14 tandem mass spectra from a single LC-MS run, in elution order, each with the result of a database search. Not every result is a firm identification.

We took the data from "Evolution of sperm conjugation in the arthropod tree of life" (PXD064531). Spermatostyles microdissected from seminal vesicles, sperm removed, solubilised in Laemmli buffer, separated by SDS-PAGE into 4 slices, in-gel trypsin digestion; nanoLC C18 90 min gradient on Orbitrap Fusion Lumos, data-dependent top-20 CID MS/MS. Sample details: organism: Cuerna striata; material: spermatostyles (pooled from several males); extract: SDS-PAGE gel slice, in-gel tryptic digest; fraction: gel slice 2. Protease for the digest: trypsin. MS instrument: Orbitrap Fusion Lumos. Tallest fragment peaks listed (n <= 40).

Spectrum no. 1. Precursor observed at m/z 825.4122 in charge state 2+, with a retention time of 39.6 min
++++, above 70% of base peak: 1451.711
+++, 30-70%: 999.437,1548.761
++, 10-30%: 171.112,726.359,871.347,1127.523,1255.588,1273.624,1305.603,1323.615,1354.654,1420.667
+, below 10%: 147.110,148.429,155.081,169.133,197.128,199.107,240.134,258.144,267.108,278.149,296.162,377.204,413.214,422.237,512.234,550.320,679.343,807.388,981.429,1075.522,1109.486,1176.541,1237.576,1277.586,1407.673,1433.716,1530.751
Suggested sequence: TPPVQKPC[+57.0215]TLETEK with a sodium ion in place of a proton (+21.982 Da); the site is not settled
P(correct): 0.90
Fragment matches: y1 (147.110); internal-PV-CO (169.133); a2 (171.112); internal-PV (197.128); b2 (199.107); y2-H2O (258.144); b3-H2O (278.149); b3 (296.162); y3 (377.204); internal-PPVQ (422.237); y12++ (726.359); y8-H2O (981.429); y8 (999.437); y9 (1127.523); y10-H2O (1237.576); y10 (1255.588); b11 (1273.624); y11 (1354.654); y12-H2O (1433.716); y12 (1451.711); y13-H2O (1530.751); y13 (1548.761)

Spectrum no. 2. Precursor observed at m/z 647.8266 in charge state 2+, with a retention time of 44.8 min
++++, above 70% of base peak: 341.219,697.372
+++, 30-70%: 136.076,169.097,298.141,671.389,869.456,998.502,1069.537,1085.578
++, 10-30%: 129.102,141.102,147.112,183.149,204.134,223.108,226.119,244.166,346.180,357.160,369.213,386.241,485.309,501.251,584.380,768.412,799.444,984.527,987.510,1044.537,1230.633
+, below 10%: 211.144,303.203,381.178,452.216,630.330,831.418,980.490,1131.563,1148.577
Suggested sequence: GAPAETAPVC[+57.0215]PPK
P(correct): 0.99
Fragment matches: y1-H2O (129.102); internal-AP-CO (141.102); y1 (147.112); internal-AP (169.097); b3 (226.119); y2 (244.166); internal-PAE (298.141); y3 (341.219); internal-PVC[+57.0215] (357.160); internal-TAPV (369.213); y4 (501.251); y6 (697.372); y7 (768.412); y8 (869.456); y9-H2O (980.490); y9 (998.502); y10 (1069.537); y11-H2O (1148.577)

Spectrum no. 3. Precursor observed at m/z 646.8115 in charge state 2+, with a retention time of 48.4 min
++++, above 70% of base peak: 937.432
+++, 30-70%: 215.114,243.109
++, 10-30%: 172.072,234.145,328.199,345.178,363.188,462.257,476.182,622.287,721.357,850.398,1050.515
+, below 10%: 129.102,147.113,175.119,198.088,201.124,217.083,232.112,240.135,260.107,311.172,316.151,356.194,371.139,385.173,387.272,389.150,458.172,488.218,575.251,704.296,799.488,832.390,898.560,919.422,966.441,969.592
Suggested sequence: GGGAISEVC[+57.0215]VESK
P(correct): 0.75
Fragment matches: y1-H2O (129.102); y1 (147.113); b3 (172.072); internal-IS (201.124); a4 (215.114); internal-SE (217.083); internal-VC[+57.0215]-CO (232.112); y2 (234.145); b4 (243.109); internal-VC[+57.0215] (260.107); internal-SEV (316.151); a5 (328.199); y3-H2O (345.178); b5 (356.194); y3 (363.188); internal-EVC[+57.0215]-H2O (371.139); internal-EVC[+57.0215] (389.150); y4 (462.257); internal-SEVC[+57.0215] (476.182); internal-EVC[+57.0215]V (488.218); y5 (622.287); y6 (721.357); y7-H2O (832.390); y7 (850.398); y8-H2O (919.422); y8 (937.432); y9 (1050.515)

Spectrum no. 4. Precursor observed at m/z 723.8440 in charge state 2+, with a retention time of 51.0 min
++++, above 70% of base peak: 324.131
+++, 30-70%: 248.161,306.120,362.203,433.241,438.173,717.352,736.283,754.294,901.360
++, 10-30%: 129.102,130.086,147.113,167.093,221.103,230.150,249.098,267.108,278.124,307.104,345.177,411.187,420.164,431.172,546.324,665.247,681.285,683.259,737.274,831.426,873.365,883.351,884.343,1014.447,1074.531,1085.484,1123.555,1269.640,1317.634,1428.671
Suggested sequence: [+57.0215]-EHNMNAFLANTK
P(correct): 0.45
Other contenders: EH[+57.0215]NMNAFLANTK (0.30)
Fragment matches for the first candidate: y1-H2O (129.102); y1-NH3 (130.086); y1 (147.113); y2-H2O (230.150); y2 (248.161); b2-H2O (306.120); b2 (324.131); y3-NH3 (345.177); y3 (362.203); b3-H2O (420.164); internal-NMNA (431.172); y4 (433.241); b3 (438.173); y5 (546.324); b5-H2O (665.247); b5 (683.259); b6-H2O (736.283); b6-NH3 (737.274); b6 (754.294); a7 (873.365); b7-H2O (883.351); b7-NH3 (884.343); b7 (901.360); b8 (1014.447); b9 (1085.484); y10 (1123.555)

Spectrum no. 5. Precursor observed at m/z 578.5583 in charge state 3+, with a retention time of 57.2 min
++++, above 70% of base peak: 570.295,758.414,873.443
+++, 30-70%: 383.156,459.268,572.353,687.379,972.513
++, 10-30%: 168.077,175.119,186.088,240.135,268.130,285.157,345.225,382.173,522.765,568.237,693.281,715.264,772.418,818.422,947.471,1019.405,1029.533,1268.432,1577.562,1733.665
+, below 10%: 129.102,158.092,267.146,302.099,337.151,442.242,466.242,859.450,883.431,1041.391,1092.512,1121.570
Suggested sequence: RPPDFC[+57.0215]MDPTC[+57.0215]C[+57.0215]R and a sodium ion in place of a proton (+21.982 Da), position not fixed by the fragments
P(correct): 0.40
Fragment matches: y1-NH3 (158.092); y2++ (168.077); y1 (175.119); b4 (466.242); y5 (693.281); b8 (1041.391); y9 (1268.432); y12 (1577.562); p (1733.665)

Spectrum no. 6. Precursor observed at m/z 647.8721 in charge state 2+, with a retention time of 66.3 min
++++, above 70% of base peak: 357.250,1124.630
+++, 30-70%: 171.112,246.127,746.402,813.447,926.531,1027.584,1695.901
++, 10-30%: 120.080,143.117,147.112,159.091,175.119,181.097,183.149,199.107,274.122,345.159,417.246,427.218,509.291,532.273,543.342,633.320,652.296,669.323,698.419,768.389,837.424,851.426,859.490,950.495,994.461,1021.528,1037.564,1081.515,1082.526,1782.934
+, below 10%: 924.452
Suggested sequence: AVPTLN[+0.9840]NQVPIK
P(correct): 0.95
Fragment matches: a2 (143.117); y1 (147.112); b2 (171.112); internal-PT-H2O (181.097); internal-PT (199.107); y3 (357.250); internal-PTLN[+0.9840] (427.218); internal-PTLN[+0.9840]NQ (669.323); y6 (698.419); y7 (813.447); y8 (926.531); y9 (1027.584); y10 (1124.630)

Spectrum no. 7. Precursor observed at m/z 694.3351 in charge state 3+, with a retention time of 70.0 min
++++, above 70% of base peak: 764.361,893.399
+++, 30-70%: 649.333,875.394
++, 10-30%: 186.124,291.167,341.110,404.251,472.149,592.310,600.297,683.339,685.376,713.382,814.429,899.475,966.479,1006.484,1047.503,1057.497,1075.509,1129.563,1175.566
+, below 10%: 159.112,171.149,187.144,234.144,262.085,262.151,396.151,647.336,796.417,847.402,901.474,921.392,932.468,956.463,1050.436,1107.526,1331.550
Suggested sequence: IDKDQLTC[+57.0215]TIEN[+0.9840]GGMLGSK
P(correct): 0.99
Fragment matches: y2 (234.144); internal-TC[+57.0215] (262.085); y3 (291.167); y4 (404.251); y6 (592.310); b5 (600.297); y7 (649.333); b6 (713.382); y8 (764.361); b7-H2O (796.417); b7 (814.429); y9-H2O (875.394); y9 (893.399); y10 (1006.484); b9-H2O (1057.497); b9 (1075.509); y11 (1107.526)

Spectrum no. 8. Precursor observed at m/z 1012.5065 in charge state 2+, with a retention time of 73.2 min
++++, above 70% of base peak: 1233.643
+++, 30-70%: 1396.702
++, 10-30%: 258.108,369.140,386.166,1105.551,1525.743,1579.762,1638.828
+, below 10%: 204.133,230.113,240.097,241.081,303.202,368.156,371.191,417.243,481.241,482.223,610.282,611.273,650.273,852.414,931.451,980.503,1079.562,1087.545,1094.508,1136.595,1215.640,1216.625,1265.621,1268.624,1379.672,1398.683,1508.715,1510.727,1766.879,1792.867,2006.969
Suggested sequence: unidentified

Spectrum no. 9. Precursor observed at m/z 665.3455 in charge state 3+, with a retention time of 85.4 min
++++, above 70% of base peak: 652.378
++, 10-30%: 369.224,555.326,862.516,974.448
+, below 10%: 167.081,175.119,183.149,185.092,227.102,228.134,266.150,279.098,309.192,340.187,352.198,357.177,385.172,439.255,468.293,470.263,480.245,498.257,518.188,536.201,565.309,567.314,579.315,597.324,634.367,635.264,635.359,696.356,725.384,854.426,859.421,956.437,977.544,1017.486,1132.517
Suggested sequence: ASPE[+14.0157]VVQEYDPIPSVPPR
P(correct): 0.60
Fragment matches: internal-SP-H2O (167.081); y1 (175.119); internal-SP (185.092); a3 (228.134); internal-YD (279.098); internal-PE[+14.0157]V (340.187); y3-NH3 (352.198); internal-VQE (357.177); y3 (369.224); internal-PE[+14.0157]VV (439.255); y4 (468.293); a5 (470.263); b5-H2O (480.245); b5 (498.257); internal-QEYD (536.201); y5 (555.326); internal-PE[+14.0157]VVQ (567.314); b6-H2O (579.315); b6 (597.324); y6-H2O (634.367); y6 (652.378); internal-PE[+14.0157]VVQE (696.356); b7 (725.384); b8 (854.426); y8 (862.516); y9 (977.544); b9 (1017.486); b10 (1132.517)

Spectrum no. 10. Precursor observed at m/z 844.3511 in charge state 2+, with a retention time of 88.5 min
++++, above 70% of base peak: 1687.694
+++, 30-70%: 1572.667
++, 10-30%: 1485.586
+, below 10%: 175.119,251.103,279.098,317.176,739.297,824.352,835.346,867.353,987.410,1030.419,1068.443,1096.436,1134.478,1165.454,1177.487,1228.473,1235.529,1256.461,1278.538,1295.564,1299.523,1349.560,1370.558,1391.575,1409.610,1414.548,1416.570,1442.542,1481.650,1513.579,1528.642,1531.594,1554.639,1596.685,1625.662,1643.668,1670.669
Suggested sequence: no confident match

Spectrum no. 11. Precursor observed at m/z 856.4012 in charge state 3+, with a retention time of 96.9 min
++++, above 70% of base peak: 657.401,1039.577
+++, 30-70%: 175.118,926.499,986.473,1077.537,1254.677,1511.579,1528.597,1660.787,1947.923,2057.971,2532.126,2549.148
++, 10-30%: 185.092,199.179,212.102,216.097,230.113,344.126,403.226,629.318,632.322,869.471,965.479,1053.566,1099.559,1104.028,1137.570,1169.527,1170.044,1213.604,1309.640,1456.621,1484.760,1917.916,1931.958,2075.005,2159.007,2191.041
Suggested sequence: QTMMQSSISLGGGPDLGPDLQLGAR + a calcium ion in place of two protons (+37.947 Da) (site open)
P(correct): 0.40
Fragment matches: y1 (175.118); b2-H2O (212.102); internal-QS (216.097); b2 (230.113); b3-NH3 (344.126); y6 (657.401); y8 (869.471); y9 (926.499); y20-H2O++ (965.479); y10 (1039.577); y22++ (1104.028); y23++ (1169.527); b15-NH3 (1511.579); b15 (1528.597); y17 (1660.787); y20 (1947.923); y21-H2O (2057.971)

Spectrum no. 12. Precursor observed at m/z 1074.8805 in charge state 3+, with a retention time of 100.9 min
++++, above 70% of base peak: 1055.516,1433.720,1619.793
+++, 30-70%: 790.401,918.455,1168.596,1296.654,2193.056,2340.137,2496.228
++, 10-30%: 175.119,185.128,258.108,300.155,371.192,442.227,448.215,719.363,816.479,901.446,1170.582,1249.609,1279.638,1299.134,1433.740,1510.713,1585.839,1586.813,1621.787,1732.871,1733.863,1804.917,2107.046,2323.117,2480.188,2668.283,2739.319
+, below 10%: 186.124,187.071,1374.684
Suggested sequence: not identified

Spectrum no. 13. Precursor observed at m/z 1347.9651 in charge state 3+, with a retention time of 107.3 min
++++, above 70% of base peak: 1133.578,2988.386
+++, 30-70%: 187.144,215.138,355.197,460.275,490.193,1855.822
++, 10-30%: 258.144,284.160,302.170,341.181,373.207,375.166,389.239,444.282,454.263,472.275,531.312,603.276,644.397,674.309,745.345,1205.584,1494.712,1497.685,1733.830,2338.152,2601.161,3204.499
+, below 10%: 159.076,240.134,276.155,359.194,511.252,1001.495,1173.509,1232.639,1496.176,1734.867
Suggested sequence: no reliable match

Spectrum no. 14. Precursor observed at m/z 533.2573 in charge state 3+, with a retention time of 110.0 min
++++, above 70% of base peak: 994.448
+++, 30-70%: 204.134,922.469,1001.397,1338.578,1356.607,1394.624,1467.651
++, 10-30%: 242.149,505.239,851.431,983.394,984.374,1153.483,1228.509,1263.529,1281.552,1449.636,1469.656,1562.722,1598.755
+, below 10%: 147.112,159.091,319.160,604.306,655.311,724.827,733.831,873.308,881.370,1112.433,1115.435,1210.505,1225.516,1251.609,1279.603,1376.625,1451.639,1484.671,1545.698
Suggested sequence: LQLLEPFDVWDGK plus a calcium ion in place of two protons (+37.947 Da), site not determined
P(correct): 0.90
Fragment matches: y1 (147.112); imm W (159.091); y2 (204.134); b2 (242.149); y3 (319.160); y4 (505.239); y5 (604.306); y12-H2O++ (733.831); y8-H2O (983.394); y8-NH3 (984.374); b8 (994.448); y8 (1001.397); y9-H2O (1112.433); y10-H2O (1225.516); a10 (1251.609); b10 (1279.603); y11 (1356.607); b11-H2O (1376.625); b11 (1394.624); b12 (1451.639); y12-NH3 (1467.651); y12 (1484.671)